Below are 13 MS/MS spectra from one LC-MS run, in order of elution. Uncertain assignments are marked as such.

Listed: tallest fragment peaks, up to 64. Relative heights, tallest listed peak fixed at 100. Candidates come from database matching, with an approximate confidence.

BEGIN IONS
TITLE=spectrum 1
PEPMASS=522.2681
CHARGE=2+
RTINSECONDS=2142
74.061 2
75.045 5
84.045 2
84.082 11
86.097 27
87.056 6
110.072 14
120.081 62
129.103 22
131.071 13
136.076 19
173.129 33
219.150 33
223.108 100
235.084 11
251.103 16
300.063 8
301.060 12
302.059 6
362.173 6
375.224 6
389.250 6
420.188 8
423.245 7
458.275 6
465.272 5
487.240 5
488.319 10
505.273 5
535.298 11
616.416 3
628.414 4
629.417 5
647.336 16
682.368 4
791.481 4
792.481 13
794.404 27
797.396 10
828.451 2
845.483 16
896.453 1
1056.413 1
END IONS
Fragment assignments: 535.30 (y(5)), 682.37 (y(6)), 797.40 (y(7)), 896.45 (y(8)), 362.17 (b(3)), 129.10 (y(1)-18), 219.15 (a(2)), 84.08 (immonium K-17), 110.07 (immonium H), 120.08 (immonium F)
Top hit: FVDFPGHPK (confidence 98%)

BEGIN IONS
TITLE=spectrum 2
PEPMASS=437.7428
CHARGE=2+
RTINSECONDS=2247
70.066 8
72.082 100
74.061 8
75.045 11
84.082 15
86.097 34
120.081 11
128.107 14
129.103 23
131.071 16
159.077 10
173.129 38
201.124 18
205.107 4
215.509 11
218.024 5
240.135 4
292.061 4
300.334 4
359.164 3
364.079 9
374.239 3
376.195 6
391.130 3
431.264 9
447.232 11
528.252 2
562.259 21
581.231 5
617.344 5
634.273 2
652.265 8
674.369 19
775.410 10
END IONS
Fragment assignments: 374.24 (y(3)), 431.26 (y(4)), 617.34 (y(5)), 129.10 (y(1)-18), 240.14 (b(2)-18), 84.08 (immonium K-17), 86.10 (immonium L/I)
Top hit: KEWGNIK (confidence 90%)

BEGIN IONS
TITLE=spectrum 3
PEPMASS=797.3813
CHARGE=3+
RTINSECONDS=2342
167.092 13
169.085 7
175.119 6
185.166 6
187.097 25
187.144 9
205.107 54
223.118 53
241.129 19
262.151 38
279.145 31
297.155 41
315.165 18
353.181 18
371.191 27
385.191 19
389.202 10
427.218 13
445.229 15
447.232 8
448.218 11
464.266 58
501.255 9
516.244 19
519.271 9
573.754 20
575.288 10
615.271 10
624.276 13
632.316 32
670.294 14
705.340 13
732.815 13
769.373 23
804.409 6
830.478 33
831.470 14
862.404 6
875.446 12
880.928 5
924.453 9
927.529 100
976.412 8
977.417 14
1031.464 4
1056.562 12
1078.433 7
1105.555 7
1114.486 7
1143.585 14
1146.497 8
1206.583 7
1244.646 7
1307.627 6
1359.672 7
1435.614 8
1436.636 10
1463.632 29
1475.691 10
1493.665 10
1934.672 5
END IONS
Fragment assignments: 830.48 (y(7)), 927.53 (y(8)), 464.27 (y(8)^2), 1056.56 (y(9)), 1143.59 (y(10)), 1244.65 (y(11)), 1359.67 (y(12)), 632.32 (b(5)), 769.37 (b(6)), 385.19 (b(6)^2), 1031.46 (b(8)), 516.24 (b(8)^2), 1146.50 (b(9)), 573.75 (b(9)^2), 624.28 (b(10)^2), 1463.63 (b(12)), 615.27 (b(10)-18^2)
Top hit: NRDFVHFDDTSEPPTETVRK (confidence 90%)

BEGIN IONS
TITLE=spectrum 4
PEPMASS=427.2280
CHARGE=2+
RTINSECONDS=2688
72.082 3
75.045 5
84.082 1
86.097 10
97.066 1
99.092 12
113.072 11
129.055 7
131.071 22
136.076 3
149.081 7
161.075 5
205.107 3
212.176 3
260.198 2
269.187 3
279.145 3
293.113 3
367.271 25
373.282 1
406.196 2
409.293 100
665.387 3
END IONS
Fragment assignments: 260.20 (y(2)), 373.28 (y(3)), 665.39 (y(5)), 161.08 (a(2)), 84.08 (immonium K-17), 86.10 (immonium L/I), 136.08 (immonium Y)
Top hit: GMYEIIK (confidence 90%)

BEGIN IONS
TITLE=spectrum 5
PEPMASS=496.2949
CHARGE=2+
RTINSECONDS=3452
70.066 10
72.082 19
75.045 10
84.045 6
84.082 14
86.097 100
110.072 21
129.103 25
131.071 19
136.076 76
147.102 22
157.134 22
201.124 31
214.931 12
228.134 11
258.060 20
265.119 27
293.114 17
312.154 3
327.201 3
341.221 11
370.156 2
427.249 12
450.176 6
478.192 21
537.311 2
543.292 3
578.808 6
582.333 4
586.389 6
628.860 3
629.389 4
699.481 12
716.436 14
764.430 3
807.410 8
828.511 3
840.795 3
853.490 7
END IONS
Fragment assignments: 586.39 (y(5)), 699.48 (y(6)), 828.51 (y(7)), 293.11 (b(2)), 129.10 (y(1)-18), 265.12 (a(2)), 228.13 (int IN), 327.20 (int NIV), 341.22 (int IIN), 72.08 (immonium V), 84.05 (immonium E-18), 84.08 (immonium K-17), 86.10 (immonium L/I), 136.08 (immonium Y)
Top hit: YEIINIVK (confidence 90%)

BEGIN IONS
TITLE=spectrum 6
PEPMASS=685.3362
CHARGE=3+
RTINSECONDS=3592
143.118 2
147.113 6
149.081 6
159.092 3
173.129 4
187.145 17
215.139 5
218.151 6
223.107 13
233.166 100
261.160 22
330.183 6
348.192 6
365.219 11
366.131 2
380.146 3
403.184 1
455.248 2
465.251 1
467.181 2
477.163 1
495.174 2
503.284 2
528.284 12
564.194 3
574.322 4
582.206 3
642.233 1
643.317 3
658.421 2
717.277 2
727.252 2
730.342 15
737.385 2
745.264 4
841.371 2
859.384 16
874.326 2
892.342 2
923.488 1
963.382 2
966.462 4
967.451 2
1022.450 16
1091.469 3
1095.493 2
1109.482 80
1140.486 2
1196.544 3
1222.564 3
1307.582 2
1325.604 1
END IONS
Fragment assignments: 147.11 (y(1)), 503.28 (y(4)), 574.32 (y(5)), 737.39 (y(6)), 966.46 (y(8)), 1095.49 (y(9)), 1196.54 (y(10)), 215.14 (b(2)), 1307.58 (y(11)-17), 187.15 (a(2))
Top hit: TLSEVSIQTEDNYANLEK (confidence 90%)

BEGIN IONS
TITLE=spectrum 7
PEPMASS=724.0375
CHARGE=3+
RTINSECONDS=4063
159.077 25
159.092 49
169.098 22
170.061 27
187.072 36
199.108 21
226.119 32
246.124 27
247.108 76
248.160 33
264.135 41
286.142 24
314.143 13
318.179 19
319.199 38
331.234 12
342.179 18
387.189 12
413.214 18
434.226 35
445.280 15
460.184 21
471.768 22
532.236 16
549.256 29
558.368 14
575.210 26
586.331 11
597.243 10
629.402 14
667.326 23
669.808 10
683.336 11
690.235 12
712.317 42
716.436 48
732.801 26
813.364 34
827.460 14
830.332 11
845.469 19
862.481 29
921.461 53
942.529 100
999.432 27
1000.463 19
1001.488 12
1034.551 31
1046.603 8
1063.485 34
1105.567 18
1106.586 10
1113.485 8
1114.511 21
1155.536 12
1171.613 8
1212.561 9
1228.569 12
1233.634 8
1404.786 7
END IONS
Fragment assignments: 331.23 (y(3)), 445.28 (y(4)), 558.37 (y(5)), 629.40 (y(6)), 716.44 (y(7)), 845.47 (y(8)), 942.53 (y(9)), 471.77 (y(9)^2), 667.33 (b(6)), 1114.51 (b(10)), 1228.57 (b(11)), 827.46 (y(8)-18), 226.12 (b(2)-17), 549.26 (b(10)-17^2)
Top hit: NKGYGFVSFNNPESALNAIK (confidence 90%)

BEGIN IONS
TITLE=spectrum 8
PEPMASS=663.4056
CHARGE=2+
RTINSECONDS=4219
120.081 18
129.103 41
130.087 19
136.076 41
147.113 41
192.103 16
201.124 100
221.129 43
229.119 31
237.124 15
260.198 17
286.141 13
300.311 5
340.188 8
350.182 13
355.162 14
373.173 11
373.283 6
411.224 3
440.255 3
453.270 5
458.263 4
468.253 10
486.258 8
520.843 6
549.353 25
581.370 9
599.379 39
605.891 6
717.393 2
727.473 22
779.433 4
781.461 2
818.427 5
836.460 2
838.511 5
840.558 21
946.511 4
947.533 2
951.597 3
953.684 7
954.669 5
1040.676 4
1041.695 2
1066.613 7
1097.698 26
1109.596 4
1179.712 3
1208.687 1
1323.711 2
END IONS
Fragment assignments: 147.11 (y(1)), 260.20 (y(2)), 373.28 (y(3)), 599.38 (y(5)), 727.47 (y(6)), 840.56 (y(7)), 1040.68 (y(9)), 520.84 (y(9)^2), 1097.70 (y(10)), 549.35 (y(10)^2), 605.89 (y(11)^2), 229.12 (b(2)), 286.14 (b(3)), 373.17 (b(4)), 486.26 (b(5)), 1066.61 (b(10)), 1179.71 (b(11)), 129.10 (y(1)-18), 130.09 (y(1)-17), 581.37 (y(5)-18), 355.16 (b(4)-18), 201.12 (a(2)), 458.26 (a(5)), 340.19 (int PEI), 453.27 (int PEIL)
Top hit: DIGSLLKPEILK (confidence 99%)

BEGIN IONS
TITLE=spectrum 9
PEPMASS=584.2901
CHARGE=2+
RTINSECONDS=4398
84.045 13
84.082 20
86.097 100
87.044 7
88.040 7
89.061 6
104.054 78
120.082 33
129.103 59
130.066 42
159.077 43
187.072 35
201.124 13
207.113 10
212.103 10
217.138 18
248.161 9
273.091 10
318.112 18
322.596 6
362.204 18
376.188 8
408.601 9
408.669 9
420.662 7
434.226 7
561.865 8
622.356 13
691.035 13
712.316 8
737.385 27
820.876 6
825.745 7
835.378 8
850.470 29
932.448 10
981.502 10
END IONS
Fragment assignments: 248.16 (y(2)), 362.20 (y(3)), 622.36 (y(5)), 737.39 (y(6)), 850.47 (y(7)), 981.50 (y(8)), 187.07 (b(2)), 318.11 (b(3)), 129.10 (y(1)-18), 88.04 (a(1)), 159.08 (a(2)), 376.19 (int LDF), 84.08 (immonium K-17), 86.10 (immonium L/I), 104.05 (immonium M), 120.08 (immonium F)
Top hit: DAMLDFINTK (confidence 99%)

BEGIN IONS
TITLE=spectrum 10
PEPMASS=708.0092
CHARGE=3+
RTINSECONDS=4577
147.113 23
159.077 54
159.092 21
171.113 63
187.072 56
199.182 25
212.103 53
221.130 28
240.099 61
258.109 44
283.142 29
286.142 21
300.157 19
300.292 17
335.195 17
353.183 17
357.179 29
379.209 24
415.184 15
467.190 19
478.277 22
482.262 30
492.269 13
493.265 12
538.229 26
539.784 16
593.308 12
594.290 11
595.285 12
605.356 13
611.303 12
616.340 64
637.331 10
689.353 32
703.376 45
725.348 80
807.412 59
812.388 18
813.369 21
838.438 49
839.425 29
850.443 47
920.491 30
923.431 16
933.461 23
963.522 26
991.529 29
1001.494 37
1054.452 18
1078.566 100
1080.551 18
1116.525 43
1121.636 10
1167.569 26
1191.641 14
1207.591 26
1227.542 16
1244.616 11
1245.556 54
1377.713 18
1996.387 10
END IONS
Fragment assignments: 616.34 (y(5)), 703.38 (y(6)), 850.44 (y(7)), 963.52 (y(8)), 482.26 (y(8)^2), 1078.57 (y(9)), 539.78 (y(9)^2), 1207.59 (y(10)), 1377.71 (y(12)), 689.35 (y(12)^2), 812.39 (y(14)^2), 258.11 (b(2)), 300.16 (y(5)-17^2), 595.29 (y(10)-18^2), 240.10 (b(2)-18), 353.18 (b(3)-18), 357.18 (int LQD), 415.18 (int GLED)
Top hit: EQLQDMGLEDLFSPEKSR (confidence 99%)

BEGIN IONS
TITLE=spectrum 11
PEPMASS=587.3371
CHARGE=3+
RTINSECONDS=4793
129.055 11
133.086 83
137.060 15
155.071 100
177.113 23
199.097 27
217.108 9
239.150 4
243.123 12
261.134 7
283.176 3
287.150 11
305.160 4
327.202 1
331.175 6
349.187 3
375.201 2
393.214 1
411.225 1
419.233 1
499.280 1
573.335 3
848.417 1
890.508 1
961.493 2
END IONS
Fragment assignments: 573.34 (y(5)), 890.51 (y(8))
Top hit: LTTSPAVVTGFLSPTLR (confidence 60%); else anything else (confidence 40%)

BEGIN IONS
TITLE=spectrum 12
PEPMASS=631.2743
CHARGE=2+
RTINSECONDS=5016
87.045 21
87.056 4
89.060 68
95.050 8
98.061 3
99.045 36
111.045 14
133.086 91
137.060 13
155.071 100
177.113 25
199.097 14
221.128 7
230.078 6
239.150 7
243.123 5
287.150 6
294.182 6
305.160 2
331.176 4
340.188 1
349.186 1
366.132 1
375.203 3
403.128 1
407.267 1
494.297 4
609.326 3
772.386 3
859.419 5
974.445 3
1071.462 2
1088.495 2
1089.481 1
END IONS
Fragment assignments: 294.18 (y(2)), 407.27 (y(3)), 494.30 (y(4)), 609.33 (y(5)), 772.39 (y(6)), 859.42 (y(7)), 974.45 (y(8)), 1088.50 (y(9)), 403.13 (b(3)), 1071.46 (y(9)-17), 87.06 (immonium N)
Top hit: [Acetyl]-MNDSYDSLFK (confidence 90%)

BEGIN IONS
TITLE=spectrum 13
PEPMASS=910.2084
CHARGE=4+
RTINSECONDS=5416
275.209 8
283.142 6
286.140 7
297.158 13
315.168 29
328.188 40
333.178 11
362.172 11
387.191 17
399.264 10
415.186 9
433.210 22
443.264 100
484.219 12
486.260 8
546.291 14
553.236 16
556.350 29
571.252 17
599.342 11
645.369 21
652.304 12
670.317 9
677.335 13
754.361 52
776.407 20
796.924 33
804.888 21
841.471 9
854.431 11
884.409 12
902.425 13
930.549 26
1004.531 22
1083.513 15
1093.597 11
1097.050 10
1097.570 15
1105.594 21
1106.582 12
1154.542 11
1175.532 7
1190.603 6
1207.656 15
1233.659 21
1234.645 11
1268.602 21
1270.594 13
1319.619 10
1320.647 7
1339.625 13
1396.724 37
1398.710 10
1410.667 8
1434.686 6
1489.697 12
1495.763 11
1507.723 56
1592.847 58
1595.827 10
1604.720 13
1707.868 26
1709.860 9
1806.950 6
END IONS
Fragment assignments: 275.21 (y(2)), 1004.53 (y(8)), 1105.59 (y(9)), 1233.66 (y(10)), 1396.72 (y(11)), 1495.76 (y(12)), 1592.85 (y(13)), 796.92 (y(13)^2), 1707.87 (y(14)), 854.43 (y(14)^2), 1806.95 (y(15)), 1097.05 (y(19)^2), 328.19 (b(3)), 645.37 (b(6)), 776.41 (b(7)), 286.14 (int AVD), 362.17 (int DVF), 387.19 (int SVEA), 415.19 (int EAVD), 433.21 (int DVFA), 484.22 (int PQSGN), 571.25 (int PQSGNS)
Top hit: IVDVFAMPQSGNSVSVEAVDPVYQTNMLEELKK (confidence 90%)

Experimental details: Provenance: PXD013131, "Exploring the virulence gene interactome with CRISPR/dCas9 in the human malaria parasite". The sample was taken from Plasmodium falciparum 3D7. The study identifies proteins associated with var virulence gene regulatory elements in Plasmodium falciparum by targeting a tagged, catalytically inactive Cas9 to var promoters or introns, cross-linking, and immunoprecipitating chromatin for label-free proteomics. A non-targeted dCas9 strain served as background control, with replicate immunoprecipitations per strain. Formaldehyde cross-linked ring-stage parasites, nuclear chromatin sonicated, anti-HA immunoprecipitation of dCas9-3HA, on-bead trypsin/LysC digestion, C18 StageTip desalting; nanoLC-MS/MS data-dependent label-free on Q Exactive HF-X. The sample: strain: 3D7. The peptides result from digestion with trypsin. Acquired on Q Exactive HF-X with HCD.